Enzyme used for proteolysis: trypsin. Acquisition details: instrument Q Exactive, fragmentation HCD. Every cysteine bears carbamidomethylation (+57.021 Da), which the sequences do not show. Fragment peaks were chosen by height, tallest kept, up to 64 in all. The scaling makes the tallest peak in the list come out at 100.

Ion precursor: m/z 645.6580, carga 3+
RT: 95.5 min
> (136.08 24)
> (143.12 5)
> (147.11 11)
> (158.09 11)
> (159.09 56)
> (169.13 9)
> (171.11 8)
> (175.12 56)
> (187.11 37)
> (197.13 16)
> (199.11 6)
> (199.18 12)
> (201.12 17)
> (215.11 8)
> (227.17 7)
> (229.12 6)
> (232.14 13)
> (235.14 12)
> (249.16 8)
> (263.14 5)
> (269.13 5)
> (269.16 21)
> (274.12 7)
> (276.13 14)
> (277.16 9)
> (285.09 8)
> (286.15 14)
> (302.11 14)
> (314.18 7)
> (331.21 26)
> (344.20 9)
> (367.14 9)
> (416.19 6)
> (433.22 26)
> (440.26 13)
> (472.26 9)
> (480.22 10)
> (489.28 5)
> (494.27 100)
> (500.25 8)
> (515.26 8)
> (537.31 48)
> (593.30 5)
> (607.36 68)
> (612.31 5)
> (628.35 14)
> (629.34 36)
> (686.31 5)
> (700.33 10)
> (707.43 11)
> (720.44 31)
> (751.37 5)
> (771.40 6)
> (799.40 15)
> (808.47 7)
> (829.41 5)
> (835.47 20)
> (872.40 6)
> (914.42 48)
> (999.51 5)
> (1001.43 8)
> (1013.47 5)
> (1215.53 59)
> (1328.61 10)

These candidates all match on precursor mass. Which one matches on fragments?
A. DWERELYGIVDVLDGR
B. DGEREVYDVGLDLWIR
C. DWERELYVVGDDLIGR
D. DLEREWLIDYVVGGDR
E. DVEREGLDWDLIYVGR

Option E. Matching the b and y ions to the spectrum gives 4 for A, 2 for B, 4 for C, 2 for D and 13 for E.

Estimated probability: 99%
Interpreted peaks: {"imm(Y)": 136.08, "int GL-CO": 143.12, "y1-NH3": 158.09, "imm(W)": 159.09, "int GL": 171.11, "y1": 175.12, "a2": 187.11, "int LI-CO": 199.18, "int VE-CO": 201.12, "y2-NH3": 215.11, "int LI": 227.17, "int VE": 229.12, "y2": 232.14, "int YV-CO": 235.14, "int IY-CO": 249.16, "int YV": 263.14, "int DW-CO": 274.12, "int IY": 277.16, "int ER": 286.15, "int DW": 302.11, "y3-NH3": 314.18, "y3": 331.21, "y4": 494.27, "b4": 500.25, "y5": 607.36, "b6": 686.31, "y6": 720.44, "a7": 771.40, "b7": 799.40, "y7": 835.47, "b8": 914.42, "b10": 1215.53, "b11": 1328.61}
Looks chimeric with: DNHLLGTFDLTGIPPAPR (3+, m/z 645.34): b3 367.14, y4 440.26, b4 480.22, y5 537.31, b5 593.30, b7 751.37, y8 808.47, b9 1013.47